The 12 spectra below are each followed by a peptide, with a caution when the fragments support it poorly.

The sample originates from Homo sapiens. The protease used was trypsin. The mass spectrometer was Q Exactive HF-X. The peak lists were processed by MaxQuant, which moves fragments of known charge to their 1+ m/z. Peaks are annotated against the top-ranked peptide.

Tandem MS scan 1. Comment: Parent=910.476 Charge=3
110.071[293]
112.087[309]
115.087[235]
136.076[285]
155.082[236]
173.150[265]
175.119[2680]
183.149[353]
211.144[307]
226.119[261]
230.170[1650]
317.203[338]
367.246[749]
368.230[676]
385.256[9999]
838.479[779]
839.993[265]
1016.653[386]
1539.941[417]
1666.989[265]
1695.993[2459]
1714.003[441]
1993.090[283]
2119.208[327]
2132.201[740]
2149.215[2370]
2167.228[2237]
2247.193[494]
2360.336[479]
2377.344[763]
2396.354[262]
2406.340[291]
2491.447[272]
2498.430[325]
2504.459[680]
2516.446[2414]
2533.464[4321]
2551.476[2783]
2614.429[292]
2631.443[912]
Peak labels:
m/z 175.119: y1
m/z 385.256: y3
m/z 838.479: y7
m/z 317.203: b1
m/z 1016.653: b5
m/z 367.246: y3-H2O
m/z 368.230: y3-NH3
m/z 1539.941: b10-H3PO4
m/z 2247.193: b16-H3PO4
m/z 112.087: imm R-NH3
m/z 230.170: cleaved tag
Top hit: [+229.1629]-SLK[+229.1629]TQLS[+79.9663]QGRSS[+79.9663]PQLDPLR (low) / [+229.1629]-SLK[+229.1629]TQLSQGRS[+79.9663]S[+79.9663]PQLDPLR (very low) / [+229.1629]-SLK[+229.1629]TQLS[+79.9663]QGRS[+79.9663]SPQLDPLR (very low)
Taxon: Homo sapiens

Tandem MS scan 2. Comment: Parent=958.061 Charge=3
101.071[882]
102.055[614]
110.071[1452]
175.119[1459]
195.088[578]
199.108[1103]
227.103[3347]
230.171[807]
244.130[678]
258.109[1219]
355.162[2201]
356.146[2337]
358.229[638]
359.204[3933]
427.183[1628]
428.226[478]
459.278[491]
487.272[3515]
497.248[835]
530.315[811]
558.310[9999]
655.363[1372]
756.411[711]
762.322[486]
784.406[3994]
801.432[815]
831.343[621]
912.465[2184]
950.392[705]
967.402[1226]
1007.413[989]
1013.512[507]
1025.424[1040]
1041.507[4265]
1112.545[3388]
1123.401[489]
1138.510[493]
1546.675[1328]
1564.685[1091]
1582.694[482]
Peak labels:
m/z 175.119: y1
m/z 359.204: y3
m/z 358.229: b2
m/z 487.272: b3
m/z 558.310: b4
m/z 655.363: b5
m/z 784.406: b6
m/z 912.465: b7
m/z 1041.507: b8
m/z 1112.545: b9
m/z 428.226: y4-H3PO4
m/z 762.322: y7-H3PO4
m/z 1123.401: y10-H3PO4
m/z 459.278: a3
m/z 530.315: a4
m/z 756.411: a6
m/z 1013.512: a8
m/z 195.088: int(GH)
m/z 199.108: int(PE-CO)
m/z 227.103: int(PE)
m/z 258.109: int(EQ)
m/z 355.162: int(PEQ)
m/z 356.146: int(PEE)
m/z 427.183: int(EAPE)
m/z 101.071: imm Q
m/z 102.055: imm E
m/z 110.071: imm H
m/z 230.171: cleaved tag
Top hit: [+229.1629]-GAEAPEQEAPEEALGHS[+79.9663]SC[+57.0215]SS[+79.9663]PSR (high)
Modified residues: a TMT 6/10/11-plex tag on the N-terminus, phosphorylation on S17, carbamidomethylation on C19 and phosphorylation on S21 | Theoretical neutral mass: 2871.1623 Da | Taxon: Homo sapiens

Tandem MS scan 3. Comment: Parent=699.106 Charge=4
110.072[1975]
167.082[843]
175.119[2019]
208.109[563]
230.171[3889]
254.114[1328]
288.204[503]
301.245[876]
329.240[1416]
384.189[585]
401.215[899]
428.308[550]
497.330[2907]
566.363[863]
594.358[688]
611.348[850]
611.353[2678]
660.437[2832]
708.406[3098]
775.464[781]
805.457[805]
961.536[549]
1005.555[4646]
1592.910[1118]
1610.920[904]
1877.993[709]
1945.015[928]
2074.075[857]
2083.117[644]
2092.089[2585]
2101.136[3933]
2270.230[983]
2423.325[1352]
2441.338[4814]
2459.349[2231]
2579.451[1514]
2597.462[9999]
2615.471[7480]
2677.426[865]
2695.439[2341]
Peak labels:
m/z 175.119: y1
m/z 660.437: y3
m/z 775.464: y4
m/z 1005.555: y6
m/z 329.240: b1
m/z 428.308: b2
m/z 2101.136: y14-H3PO4
m/z 497.330: b3-H3PO4
m/z 301.245: a1
m/z 230.171: cleaved tag
Top hit: [+229.1629]-VVS[+79.9663]PTK[+229.1629]EQVS[+79.9663]DTEDK[+229.1629]QR (moderate) / [+229.1629]-VVS[+79.9663]PT[+79.9663]K[+229.1629]EQVSDTEDK[+229.1629]QR (very low)
Taxon: Homo sapiens

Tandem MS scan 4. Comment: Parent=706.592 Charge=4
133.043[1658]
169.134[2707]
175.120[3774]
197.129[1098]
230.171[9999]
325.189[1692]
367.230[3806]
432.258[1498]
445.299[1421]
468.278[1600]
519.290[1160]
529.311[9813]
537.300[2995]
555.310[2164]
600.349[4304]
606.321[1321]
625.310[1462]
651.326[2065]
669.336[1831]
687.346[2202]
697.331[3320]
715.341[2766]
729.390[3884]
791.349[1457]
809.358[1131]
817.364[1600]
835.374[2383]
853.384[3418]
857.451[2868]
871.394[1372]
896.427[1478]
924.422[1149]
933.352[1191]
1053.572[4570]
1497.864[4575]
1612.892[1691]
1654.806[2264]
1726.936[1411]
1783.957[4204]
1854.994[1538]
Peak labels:
m/z 175.120: y1
m/z 432.258: y4
m/z 529.311: y5
m/z 600.349: y6
m/z 729.390: y7
m/z 857.451: y8
m/z 1053.572: y10
m/z 1497.864: y12
m/z 1612.892: y13
m/z 1726.936: y14
m/z 1783.957: y15
m/z 1854.994: y16
m/z 367.230: b1
m/z 468.278: b2
m/z 555.310: b3
m/z 715.341: b4
m/z 537.300: b3-H2O
m/z 697.331: b4-H2O
m/z 871.394: b6-H3PO4
m/z 687.346: a4
m/z 169.134: int(PV-CO)
m/z 197.129: int(PV)
m/z 325.189: int(PVQ)
m/z 445.299: int(SK[+229.1629])
m/z 133.043: imm C(cam)
m/z 230.171: cleaved tag
Top hit: [+229.1629]-HTSC[+57.0215]S[+79.9663]SAGNDSK[+229.1629]PVQEAPSVAR (low) / [+229.1629]-HTSC[+57.0215]SS[+79.9663]AGNDSK[+229.1629]PVQEAPSVAR (low)
Taxon: Homo sapiens

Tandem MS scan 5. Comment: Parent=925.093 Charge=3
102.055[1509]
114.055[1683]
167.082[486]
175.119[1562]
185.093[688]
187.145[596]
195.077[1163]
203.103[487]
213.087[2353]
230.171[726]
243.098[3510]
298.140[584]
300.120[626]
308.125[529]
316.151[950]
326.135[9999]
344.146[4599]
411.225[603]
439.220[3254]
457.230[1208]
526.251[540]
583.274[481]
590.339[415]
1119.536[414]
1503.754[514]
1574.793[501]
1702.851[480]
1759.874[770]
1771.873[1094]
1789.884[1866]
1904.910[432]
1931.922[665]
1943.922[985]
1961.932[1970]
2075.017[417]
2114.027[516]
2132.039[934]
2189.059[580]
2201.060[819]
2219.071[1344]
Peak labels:
m/z 175.119: y1
m/z 590.339: y5
m/z 114.055: b1
m/z 243.098: b2
m/z 344.146: b3
m/z 457.230: b4
m/z 1503.754: y16-H3PO4
m/z 1574.793: y17-H3PO4
m/z 1702.851: y19-H3PO4
m/z 1789.884: y20-H3PO4
m/z 1904.910: y21-H3PO4
m/z 1961.932: y22-H3PO4
m/z 2075.017: y23-H3PO4
m/z 2132.039: y24-H3PO4
m/z 2219.071: y25-H3PO4
m/z 326.135: b3-H2O
m/z 439.220: b4-H2O
m/z 526.251: b5-H2O
m/z 583.274: b6-H2O
m/z 316.151: a3
m/z 102.055: imm E
Top hit: [+42.0106]-AETLSGLGDSGAAGAAALSSAS[+79.9663]SETGTRR (very low) / [+42.0106]-AETLSGLGDSGAAGAAALSS[+79.9663]ASSETGTRR (very low) / [+42.0106]-AETLSGLGDSGAAGAAALSSASS[+79.9663]ETGTRR (very low) / [+42.0106]-AETLSGLGDSGAAGAAALS[+79.9663]SASSETGTRR (very low)
Taxon: Homo sapiens

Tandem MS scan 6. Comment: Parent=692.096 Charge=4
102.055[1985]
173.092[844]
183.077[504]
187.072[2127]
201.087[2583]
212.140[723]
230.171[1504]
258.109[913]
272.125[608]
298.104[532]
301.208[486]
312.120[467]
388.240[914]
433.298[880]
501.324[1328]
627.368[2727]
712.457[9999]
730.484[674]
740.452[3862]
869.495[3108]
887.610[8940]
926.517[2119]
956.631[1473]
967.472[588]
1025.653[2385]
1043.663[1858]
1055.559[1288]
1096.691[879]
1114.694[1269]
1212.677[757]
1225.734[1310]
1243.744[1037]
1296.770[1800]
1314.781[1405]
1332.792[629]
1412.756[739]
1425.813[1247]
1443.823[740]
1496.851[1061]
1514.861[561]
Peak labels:
m/z 433.298: y2
m/z 887.610: y4
m/z 1212.677: y7
m/z 1412.756: y9
m/z 301.208: b1
m/z 388.240: b2
m/z 501.324: b3
m/z 967.472: b7
m/z 956.631: y5-H3PO4
m/z 1043.663: y6-H3PO4
m/z 1114.694: y7-H3PO4
m/z 1243.744: y8-H3PO4
m/z 1314.781: y9-H3PO4
m/z 1443.823: y10-H3PO4
m/z 1514.861: y11-H3PO4
m/z 627.368: b5-H3PO4
m/z 740.452: b6-H3PO4
m/z 869.495: b7-H3PO4
m/z 926.517: b8-H3PO4
m/z 1055.559: b9-H3PO4
m/z 173.092: int(EA-CO)
m/z 183.077: int(EA-H2O)
m/z 187.072: int(EG)
m/z 201.087: int(EA)
m/z 258.109: int(GEA)
m/z 272.125: int(AEA)
m/z 102.055: imm E
m/z 230.171: cleaved tag
Top hit: [+229.1629]-ASLGS[+79.9663]LEGEAEAEASS[+79.9663]PK[+229.1629]GK[+229.1629] (high)
Modified residues: a TMT 6/10/11-plex tag on the N-terminus, phosphorylation on S5, phosphorylation on S16, a TMT 6/10/11-plex tag on K18 and a TMT 6/10/11-plex tag on K20 | Theoretical neutral mass: 2764.3542 Da | Taxon: Homo sapiens

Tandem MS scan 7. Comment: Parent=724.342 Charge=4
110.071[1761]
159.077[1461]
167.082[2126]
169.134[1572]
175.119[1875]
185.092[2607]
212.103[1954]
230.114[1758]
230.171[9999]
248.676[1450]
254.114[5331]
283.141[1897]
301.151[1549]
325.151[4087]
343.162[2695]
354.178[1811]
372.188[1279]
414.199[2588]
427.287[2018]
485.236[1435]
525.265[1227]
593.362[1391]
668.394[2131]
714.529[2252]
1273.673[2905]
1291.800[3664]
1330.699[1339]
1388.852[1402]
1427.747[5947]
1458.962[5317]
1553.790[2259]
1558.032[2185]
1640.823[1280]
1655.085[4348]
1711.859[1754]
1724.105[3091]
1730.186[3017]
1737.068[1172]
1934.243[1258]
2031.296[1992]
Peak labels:
m/z 175.119: y1
m/z 1273.673: y11
m/z 1330.699: y12
m/z 1427.747: y13
m/z 185.092: b2
m/z 343.162: b4
m/z 414.199: b5
m/z 485.236: b6
m/z 1553.790: y15-H3PO4
m/z 1640.823: y16-H3PO4
m/z 1711.859: y17-H3PO4
m/z 167.082: b2-H2O
m/z 254.114: b3-H2O
m/z 325.151: b4-H2O
m/z 212.103: int(GPG)
m/z 230.114: int(ASA)
m/z 301.151: int(ASAA)
m/z 230.171: cleaved tag
Top hit: [+42.0106]-AASAAAASAAAASAASGS[+79.9663]PGPGEGSAGGEK[+229.1629]R (moderate) / [+42.0106]-AASAAAASAAAASAAS[+79.9663]GSPGPGEGSAGGEK[+229.1629]R (very low)
Taxon: Homo sapiens

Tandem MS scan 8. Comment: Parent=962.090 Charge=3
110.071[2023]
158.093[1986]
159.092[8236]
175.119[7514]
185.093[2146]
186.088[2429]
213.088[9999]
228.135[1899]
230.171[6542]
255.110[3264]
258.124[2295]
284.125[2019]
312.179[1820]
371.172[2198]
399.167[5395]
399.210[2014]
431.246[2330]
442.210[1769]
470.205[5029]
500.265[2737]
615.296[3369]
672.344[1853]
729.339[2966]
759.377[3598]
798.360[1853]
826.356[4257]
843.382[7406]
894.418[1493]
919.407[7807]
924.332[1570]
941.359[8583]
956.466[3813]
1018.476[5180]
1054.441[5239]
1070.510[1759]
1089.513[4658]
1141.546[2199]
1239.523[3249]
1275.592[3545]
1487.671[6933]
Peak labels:
m/z 175.119: y1
m/z 312.179: y2
m/z 399.210: y3
m/z 672.344: y6
m/z 759.377: y7
m/z 919.407: y8
m/z 1018.476: y9
m/z 1089.513: y10
m/z 1275.592: y11
m/z 1487.671: y13
m/z 431.246: b2
m/z 941.359: b6
m/z 1054.441: b7
m/z 1239.523: b9
m/z 158.093: y1-NH3
m/z 615.296: b4-H3PO4
m/z 729.339: b5-H3PO4
m/z 843.382: b6-H3PO4
m/z 924.332: b6-NH3
m/z 956.466: b7-H3PO4
m/z 1070.510: b8-H3PO4
m/z 1141.546: b9-H3PO4
m/z 185.093: int(PD-CO)
m/z 186.088: int(NA)
m/z 213.088: int(PD)
m/z 228.135: int(NL)
m/z 258.124: int(WA)
m/z 284.125: int(APD)
m/z 399.167: int(PDW)
m/z 470.205: int(APDW)
m/z 110.071: imm H
m/z 159.092: imm W
m/z 230.171: cleaved tag
Top hit: [+229.1629]-SNS[+79.9663]DNNLNASAPDWAVC[+57.0215]STATSHR (high)
Modified residues: a TMT 6/10/11-plex tag on the N-terminus, phosphorylation on S3 and carbamidomethylation on C17 | Theoretical neutral mass: 2883.2446 Da | Taxon: Homo sapiens

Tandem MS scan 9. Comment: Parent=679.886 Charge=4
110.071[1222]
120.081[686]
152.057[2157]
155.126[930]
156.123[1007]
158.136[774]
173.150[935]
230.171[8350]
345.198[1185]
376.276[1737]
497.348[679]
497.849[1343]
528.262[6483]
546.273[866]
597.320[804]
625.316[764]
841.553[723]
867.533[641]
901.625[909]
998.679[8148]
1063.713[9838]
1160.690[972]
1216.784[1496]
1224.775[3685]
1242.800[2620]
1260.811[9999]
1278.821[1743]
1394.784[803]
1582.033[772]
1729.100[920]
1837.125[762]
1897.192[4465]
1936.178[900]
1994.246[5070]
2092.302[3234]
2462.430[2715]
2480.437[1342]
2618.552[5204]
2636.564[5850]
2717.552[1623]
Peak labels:
m/z 376.276: y1
m/z 901.625: y4
m/z 998.679: y5
m/z 1224.775: y7
m/z 1582.033: y8
m/z 1729.100: y9
m/z 1897.192: y11
m/z 1994.246: y12
m/z 345.198: b1
m/z 528.262: b3-H3PO4
m/z 625.316: b4-H3PO4
m/z 1394.784: b9-H3PO4
m/z 867.533: int(PPPAFK[+229.1629])
m/z 120.081: imm F
m/z 230.171: cleaved tag
Top hit: [+229.1629]-DNS[+79.9663]PPPAFK[+229.1629]PEPPK[+229.1629]AK[+229.1629] (very high)
Modified residues: a TMT 6/10/11-plex tag on the N-terminus, phosphorylation on S3, a TMT 6/10/11-plex tag on K9, a TMT 6/10/11-plex tag on K14 and a TMT 6/10/11-plex tag on K16 | Theoretical neutral mass: 2715.5172 Da | Taxon: Homo sapiens

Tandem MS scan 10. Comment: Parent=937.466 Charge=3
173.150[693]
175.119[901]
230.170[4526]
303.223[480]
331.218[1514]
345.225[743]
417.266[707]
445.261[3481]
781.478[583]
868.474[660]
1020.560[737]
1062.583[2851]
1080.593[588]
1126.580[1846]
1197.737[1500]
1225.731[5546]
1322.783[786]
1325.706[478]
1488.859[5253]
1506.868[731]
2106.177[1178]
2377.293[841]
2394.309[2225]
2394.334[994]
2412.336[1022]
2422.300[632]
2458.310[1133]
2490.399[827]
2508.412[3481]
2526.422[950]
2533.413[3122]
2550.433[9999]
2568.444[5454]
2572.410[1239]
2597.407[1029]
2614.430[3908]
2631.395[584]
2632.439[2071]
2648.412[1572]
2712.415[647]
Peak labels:
m/z 175.119: y1
m/z 345.225: y3
m/z 331.218: b1
m/z 445.261: b2
m/z 868.474: b6
m/z 1225.731: b7
m/z 1322.783: b8
m/z 1126.580: y11-H3PO4
m/z 1488.859: b10-H3PO4
m/z 303.223: a1
m/z 417.266: a2
m/z 1197.737: a7
m/z 781.478: int(PPTQK[+229.1629])
m/z 230.170: cleaved tag
Top hit: [+229.1629]-TNPPTQK[+229.1629]PPS[+79.9663]PPM[+15.9949]S[+79.9663]GRGTLGR (low) / [+229.1629]-TNPPTQK[+229.1629]PPS[+79.9663]PPM[+15.9949]SGRGT[+79.9663]LGR (very low)
Taxon: Homo sapiens

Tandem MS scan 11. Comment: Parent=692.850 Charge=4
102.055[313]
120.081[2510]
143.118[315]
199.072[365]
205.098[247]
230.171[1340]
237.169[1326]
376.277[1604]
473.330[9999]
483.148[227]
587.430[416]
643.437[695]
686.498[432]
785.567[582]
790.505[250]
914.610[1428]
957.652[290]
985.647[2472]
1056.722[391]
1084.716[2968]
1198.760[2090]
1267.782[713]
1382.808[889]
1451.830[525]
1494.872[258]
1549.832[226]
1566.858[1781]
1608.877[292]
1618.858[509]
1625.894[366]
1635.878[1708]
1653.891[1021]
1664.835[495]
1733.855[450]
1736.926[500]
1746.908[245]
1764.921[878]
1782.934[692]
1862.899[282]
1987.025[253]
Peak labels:
m/z 376.277: y1
m/z 473.330: y2
m/z 237.169: y2^2+
m/z 643.437: y4
m/z 790.505: y5
m/z 587.430: b1
m/z 686.498: b2
m/z 785.567: b3
m/z 914.610: b4
m/z 985.647: b5
m/z 1084.716: b6
m/z 1198.760: b7
m/z 1267.782: b8-H3PO4
m/z 1382.808: b9-H3PO4
m/z 1664.835: b11-H3PO4
m/z 957.652: a5
m/z 1056.722: a6
m/z 205.098: int(FG)
m/z 102.055: imm E
m/z 120.081: imm F
m/z 230.171: cleaved tag
Top hit: [+229.1629]-K[+229.1629]VVEAVNS[+79.9663]DS[+79.9663]DSEFGIPK[+229.1629] (high) / [+229.1629]-K[+229.1629]VVEAVNS[+79.9663]DSDS[+79.9663]EFGIPK[+229.1629] (very low)
Modified residues: a TMT 6/10/11-plex tag on the N-terminus, a TMT 6/10/11-plex tag on K1, phosphorylation on S8, phosphorylation on S10 and a TMT 6/10/11-plex tag on K18 | Theoretical neutral mass: 2767.3691 Da | Taxon: Homo sapiens

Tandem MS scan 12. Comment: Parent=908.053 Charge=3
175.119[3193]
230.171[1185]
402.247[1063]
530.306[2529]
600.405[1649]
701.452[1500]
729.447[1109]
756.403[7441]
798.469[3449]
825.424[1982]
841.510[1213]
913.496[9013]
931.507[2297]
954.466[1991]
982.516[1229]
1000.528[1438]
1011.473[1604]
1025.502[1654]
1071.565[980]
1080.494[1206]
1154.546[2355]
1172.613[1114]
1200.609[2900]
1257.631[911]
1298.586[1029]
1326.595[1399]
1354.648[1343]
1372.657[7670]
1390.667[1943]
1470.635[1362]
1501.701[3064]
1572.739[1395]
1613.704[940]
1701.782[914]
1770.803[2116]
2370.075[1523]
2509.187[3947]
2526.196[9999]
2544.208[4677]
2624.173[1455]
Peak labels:
m/z 175.119: y1
m/z 402.247: y3
m/z 530.306: y4
m/z 756.403: y6
m/z 600.405: b3
m/z 729.447: b4
m/z 1011.473: b6
m/z 1298.586: b9
m/z 1470.635: b11
m/z 825.424: y7-H3PO4
m/z 954.466: y8-H3PO4
m/z 1025.502: y9-H3PO4
m/z 1154.546: y10-H3PO4
m/z 1326.595: y12-H3PO4
m/z 1613.704: y15-H3PO4
m/z 798.469: b5-H3PO4
m/z 913.496: b6-H3PO4
m/z 1000.528: b7-H3PO4
m/z 1080.494: b7-H2O
m/z 1071.565: b8-H3PO4
m/z 1200.609: b9-H3PO4
m/z 1257.631: b10-H3PO4
m/z 1372.657: b11-H3PO4
m/z 1501.701: b12-H3PO4
m/z 1572.739: b13-H3PO4
m/z 1701.782: b14-H3PO4
m/z 701.452: a4
m/z 230.171: cleaved tag
Top hit: [+229.1629]-TLRES[+79.9663]DSAEGDEAES[+79.9663]PEQQVR (high)
Modified residues: a TMT 6/10/11-plex tag on the N-terminus, phosphorylation on S5 and phosphorylation on S15 | Theoretical neutral mass: 2721.1371 Da | Taxon: Homo sapiens